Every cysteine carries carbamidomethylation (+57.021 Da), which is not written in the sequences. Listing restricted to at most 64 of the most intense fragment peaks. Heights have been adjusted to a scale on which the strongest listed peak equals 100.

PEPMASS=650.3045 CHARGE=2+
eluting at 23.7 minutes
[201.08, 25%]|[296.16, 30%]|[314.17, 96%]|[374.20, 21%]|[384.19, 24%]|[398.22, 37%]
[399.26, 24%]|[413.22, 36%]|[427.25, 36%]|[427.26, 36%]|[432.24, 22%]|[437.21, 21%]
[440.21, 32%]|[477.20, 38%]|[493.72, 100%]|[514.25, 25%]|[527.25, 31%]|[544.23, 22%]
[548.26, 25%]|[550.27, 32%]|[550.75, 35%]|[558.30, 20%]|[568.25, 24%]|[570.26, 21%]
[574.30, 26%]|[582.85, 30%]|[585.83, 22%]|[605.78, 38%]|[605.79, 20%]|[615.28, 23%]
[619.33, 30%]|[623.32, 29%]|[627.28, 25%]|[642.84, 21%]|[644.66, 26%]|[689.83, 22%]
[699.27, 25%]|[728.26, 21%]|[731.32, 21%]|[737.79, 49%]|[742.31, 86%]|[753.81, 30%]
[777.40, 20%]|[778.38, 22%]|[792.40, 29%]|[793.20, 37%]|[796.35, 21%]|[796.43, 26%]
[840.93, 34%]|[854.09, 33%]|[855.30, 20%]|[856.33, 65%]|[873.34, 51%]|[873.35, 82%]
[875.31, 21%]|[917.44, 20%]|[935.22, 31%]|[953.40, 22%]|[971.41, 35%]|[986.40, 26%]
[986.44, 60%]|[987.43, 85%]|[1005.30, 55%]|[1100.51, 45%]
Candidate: AEILMDNDNHK [99%]
Elemental formula: C53H86N16O20S
Calculated mass: 1298.5925 Da
Intensity explained: 34%
Species: Candidatus Lokiarchaeum
Measured neutral mass: 1298.594 Da
Order not shown by the fragments: A1-E2, N7-D8, N9-K11
What each peak is: 201.08 = b2; 296.16 = b3-H2O; 314.17 = b3; 398.22 = y3; 427.26 = b4; 493.72 = y8²⁺; 550.27 = y9²⁺; 558.30 = b5; 568.25 = b10-H2O²⁺; 605.78 = y10-H2O²⁺; 627.28 = y5; 742.31 = y6; 856.33 = y7-NH3; 873.35 = y7; 986.44 = y8

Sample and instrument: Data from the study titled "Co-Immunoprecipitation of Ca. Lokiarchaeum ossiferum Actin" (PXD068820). organism=Candidatus Lokiarchaeum ossiferum. Sample conditions: material: formaldehyde-crosslinked cell lysate; treatment: anti-Lokiactin antibody pull-down; extract: immunoprecipitation, on-bead digest. Cleaved with trypsin. The instrument in this experiment was timsTOF HT.